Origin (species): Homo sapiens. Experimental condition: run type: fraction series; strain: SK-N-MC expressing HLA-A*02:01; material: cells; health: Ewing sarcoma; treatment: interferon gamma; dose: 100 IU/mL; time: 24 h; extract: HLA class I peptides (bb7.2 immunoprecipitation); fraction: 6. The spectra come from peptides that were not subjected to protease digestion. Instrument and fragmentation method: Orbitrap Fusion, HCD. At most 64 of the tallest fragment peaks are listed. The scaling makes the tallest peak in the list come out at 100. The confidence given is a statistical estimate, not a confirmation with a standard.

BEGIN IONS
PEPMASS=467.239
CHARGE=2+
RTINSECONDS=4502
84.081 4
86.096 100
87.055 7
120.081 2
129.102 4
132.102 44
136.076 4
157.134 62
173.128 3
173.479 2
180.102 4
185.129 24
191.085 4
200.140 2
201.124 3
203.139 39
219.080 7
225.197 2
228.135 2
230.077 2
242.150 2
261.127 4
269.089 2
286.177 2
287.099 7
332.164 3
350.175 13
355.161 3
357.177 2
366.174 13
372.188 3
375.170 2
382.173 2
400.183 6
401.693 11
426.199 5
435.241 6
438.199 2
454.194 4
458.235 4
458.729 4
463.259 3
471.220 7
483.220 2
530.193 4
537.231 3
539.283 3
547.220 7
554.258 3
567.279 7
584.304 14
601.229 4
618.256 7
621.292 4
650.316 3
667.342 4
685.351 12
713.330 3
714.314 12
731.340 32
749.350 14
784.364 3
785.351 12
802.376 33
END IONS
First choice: ALGDNLM[Oxidation]AL - 0.99
Formula: C39H68N10O14S
Theoretical neutral mass: 932.4637 Da
Matched intensity: 82%
Protein: CCR4-NOT transcription complex subunit 10 (CNOT10, Q9H9A5)
Location: 545-553
Stretches of unproven order: A1-L2
Labelled peaks: [(86.096, "Imm-L/I"), (87.055, "Imm-N"), (132.102, "y(1)"), (157.134, "a(2)"), (185.129, "b(2)"), (191.085, "int. M[Oxidation]A-CO"), (200.140, "int. NL-CO"), (203.139, "y(2)"), (219.080, "int. M[Oxidation]A"), (228.135, "int. NL"), (230.077, "int. DN"), (242.150, "b(3)"), (261.127, "int. LM[Oxidation]"), (286.177, "y(3)-CH4SO"), (287.099, "int. GDN"), (332.164, "y(3)-H2O"), (350.175, "y(3)"), (357.177, "b(4)"), (375.170, "int. NLM[Oxidation]"), (400.183, "int. LGDN"), (435.241, "prec-CH4SO²⁺"), (454.194, "b(5)-NH3"), (458.235, "prec-H2O²⁺"), (458.729, "prec-NH3²⁺"), (463.259, "y(4)"), (471.220, "b(5)"), (567.279, "b(6)-NH3"), (584.304, "b(6)"), (667.342, "b(7)-CH4SO"), (685.351, "y(7)-CH4SO"), (713.330, "b(7)-H2O"), (714.314, "b(7)-NH3"), (731.340, "b(7)"), (749.350, "y(7)"), (784.364, "b(8)-H2O"), (785.351, "b(8)-NH3"), (802.376, "b(8)")]